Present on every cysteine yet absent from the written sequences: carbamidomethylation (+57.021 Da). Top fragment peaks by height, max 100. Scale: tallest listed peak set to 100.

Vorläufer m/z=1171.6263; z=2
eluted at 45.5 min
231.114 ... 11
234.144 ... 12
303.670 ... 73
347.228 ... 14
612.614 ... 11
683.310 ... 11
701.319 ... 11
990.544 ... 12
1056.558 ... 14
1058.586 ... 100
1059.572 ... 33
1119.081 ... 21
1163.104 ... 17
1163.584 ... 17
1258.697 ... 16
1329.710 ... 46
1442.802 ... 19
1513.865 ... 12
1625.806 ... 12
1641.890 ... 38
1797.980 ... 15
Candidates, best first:
#1 VMDQAGVQALASIPSREELLSK - 0.90
PTMs: none
Molecular formula: C100H172N28O34S
Theoretical neutral mass: 2341.2311 Da
Error: +2.9 ppm
Matched intensity: 68%
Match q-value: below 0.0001
Protein: Large ribosomal subunit protein uL10 (rplJ, A0AB74D499)
Position in protein: 116-137
Fragment ions:
1058.59 → y9
1329.71 → y12
1641.89 → y15
1442.80 → y13
1163.10 → parent-NH3^2+
1258.70 → y11
1797.98 → y17
1056.56 → y20^2+
347.23 → y3
1513.87 → y14
234.14 → y2
990.54 → y19-NH3^2+
701.32 → b7
231.11 → b2
683.31 → b7-H2O

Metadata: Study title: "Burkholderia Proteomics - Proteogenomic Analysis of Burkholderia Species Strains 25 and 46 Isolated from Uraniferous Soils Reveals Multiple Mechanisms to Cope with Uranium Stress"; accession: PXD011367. Sample species: Burkholderia sp. H5.7(2011). The sample: strain: SRS-46; genome: SAMN08567954; material: cells; treatment: uranyl nitrate; dose: 1000 µM uranium; time: 1 day; medium: 4 M medium with 0.04% yeast extract. Digest: trypsin. Instrument of acquisition: Q Exactive.